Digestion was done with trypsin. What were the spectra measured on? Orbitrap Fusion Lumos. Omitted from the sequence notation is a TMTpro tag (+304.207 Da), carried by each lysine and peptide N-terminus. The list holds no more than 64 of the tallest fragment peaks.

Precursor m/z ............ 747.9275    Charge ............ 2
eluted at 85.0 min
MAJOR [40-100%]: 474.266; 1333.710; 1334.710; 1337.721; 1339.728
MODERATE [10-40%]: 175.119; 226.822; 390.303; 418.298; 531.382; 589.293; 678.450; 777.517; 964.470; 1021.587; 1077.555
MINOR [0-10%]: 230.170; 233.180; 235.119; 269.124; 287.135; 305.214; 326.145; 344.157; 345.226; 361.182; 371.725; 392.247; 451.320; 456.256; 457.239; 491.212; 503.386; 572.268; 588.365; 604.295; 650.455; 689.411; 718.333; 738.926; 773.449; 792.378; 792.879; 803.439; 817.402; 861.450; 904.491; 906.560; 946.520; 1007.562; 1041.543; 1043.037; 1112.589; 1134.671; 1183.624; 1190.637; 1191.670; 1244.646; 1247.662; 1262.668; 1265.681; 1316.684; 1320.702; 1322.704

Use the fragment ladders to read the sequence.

Precursor neutral mass is 1493.840 Da (m/z 747.9275, charge state 2+).

y ions read from the C-terminal end; the starting point is water plus a proton (19.018):
y1 175.119: +156.101 = R
y(n) 361.182: +186.063 = possibly W, or A + D, or E + G
y(n) 474.266: +113.084 = L/I
y(n) 589.293: +115.027 = D
y(n) 718.333: +129.040 = E
y(n) 817.402: +99.069 = V
y(n) 964.470: +147.068 = F
y(n) 1077.555: +113.085 = L/I
End of the y ladder to MH+: 417.29 = L/I with the terminal +304.21

With a proton (1.007) as the starting point, the b ladder from the N-terminus reads:
b1 418.298: +417.291 = L/I with the terminal +304.21
b2 531.382: +113.084 = L/I
b3 678.450: +147.068 = F
b4 777.517: +99.067 = V
b5 906.560: +129.043 = E
b6 1021.587: +115.027 = D
b7 1134.671: +113.084 = L/I
End of the b ladder to MH+ - H2O: 342.17 = possibly R + W

Together the steps give LLFVEDL<186.063>R, with each open stretch written as its mass. Read L as L or I.

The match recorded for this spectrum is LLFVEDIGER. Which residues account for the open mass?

GE weighs 186.064, for the gap of 186.063.
Its calculated mass is 1493.841 Da, and the precursor gives 1493.840.

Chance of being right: 0.99
Identified fragments: 175.119 -> y1, 287.135 -> y2-NH3, 305.214 -> intact tag, 344.157 -> y3-NH3, 361.182 -> y3, 390.303 -> a1, 418.298 -> b1, 456.256 -> y4-H2O, 457.239 -> y4-NH3, 474.266 -> y4, 491.212 -> int(FVED), 503.386 -> a2, 531.382 -> b2, 572.268 -> y5-NH3, 589.293 -> y5, 650.455 -> a3, 678.450 -> b3, 718.333 -> y6, 738.926 -> parent-H2O++, 777.517 -> b4, 817.402 -> y7, 906.560 -> b5, 964.470 -> y8, 1021.587 -> b6, 1077.555 -> y9, 1134.671 -> b7